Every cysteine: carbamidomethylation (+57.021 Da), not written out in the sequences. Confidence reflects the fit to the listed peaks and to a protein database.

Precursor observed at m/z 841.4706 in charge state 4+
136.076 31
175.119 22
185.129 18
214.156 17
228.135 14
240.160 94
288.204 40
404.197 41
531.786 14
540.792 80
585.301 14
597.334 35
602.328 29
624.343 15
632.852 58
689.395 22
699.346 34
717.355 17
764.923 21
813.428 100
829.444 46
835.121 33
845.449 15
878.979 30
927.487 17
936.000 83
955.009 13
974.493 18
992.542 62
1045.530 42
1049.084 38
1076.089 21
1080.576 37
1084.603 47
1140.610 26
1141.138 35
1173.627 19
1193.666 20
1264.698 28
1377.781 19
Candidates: no reliable match

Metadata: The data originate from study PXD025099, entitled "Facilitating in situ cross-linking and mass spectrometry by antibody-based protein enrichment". The sample material stems from Homo sapiens. Recorded for this sample: material: cells; treatment: in situ cross-linking with DSS; extract: anti-CCT antibody immunoprecipitation. Peptides were produced with trypsin as the protease. Fragmentation was carried out by HCD, with Q Exactive HF as the instrument.